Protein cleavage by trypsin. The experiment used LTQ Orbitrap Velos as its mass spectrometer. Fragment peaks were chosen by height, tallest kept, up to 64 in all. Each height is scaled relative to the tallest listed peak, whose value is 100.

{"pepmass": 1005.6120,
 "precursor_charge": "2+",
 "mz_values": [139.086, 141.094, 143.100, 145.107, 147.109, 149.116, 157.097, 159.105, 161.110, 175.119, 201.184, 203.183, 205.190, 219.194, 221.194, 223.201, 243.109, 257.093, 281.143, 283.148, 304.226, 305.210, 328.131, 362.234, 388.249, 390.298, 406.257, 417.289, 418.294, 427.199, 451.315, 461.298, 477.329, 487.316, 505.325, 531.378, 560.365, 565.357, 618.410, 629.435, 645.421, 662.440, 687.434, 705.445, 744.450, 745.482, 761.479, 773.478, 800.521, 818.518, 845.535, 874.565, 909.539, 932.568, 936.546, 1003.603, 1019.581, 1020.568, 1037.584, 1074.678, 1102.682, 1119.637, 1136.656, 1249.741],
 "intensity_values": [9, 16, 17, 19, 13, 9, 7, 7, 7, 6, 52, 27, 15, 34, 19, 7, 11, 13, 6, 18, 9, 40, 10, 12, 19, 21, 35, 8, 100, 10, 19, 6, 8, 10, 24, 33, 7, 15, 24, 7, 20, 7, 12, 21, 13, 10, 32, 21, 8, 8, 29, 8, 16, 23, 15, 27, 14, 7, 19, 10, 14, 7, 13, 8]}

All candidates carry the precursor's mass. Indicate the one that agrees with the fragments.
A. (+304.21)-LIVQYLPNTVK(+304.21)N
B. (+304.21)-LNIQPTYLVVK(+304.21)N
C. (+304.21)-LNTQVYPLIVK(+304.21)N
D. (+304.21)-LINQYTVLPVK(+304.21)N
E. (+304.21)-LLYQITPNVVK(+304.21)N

Result: D, (+304.21)-LINQYTVLPVK(+304.21)N. The number of matched b and y ions is 3 for A, 4 for B, 2 for C, 13 for D and 3 for E.

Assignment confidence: 99%
Assigned peaks:
418.294 b1
305.210 intact tag
531.378 b2
761.479 y4
390.298 a1
773.478 b4
645.421 b3
1037.584 b6
936.546 b5
565.357 y2
1019.581 b6-H2O
744.450 y4-NH3
1136.656 b7
487.316 y6^2
745.482 a4
1074.678 y7
1249.741 b8
874.565 y5
1020.568 b6-NH3
1119.637 b7-NH3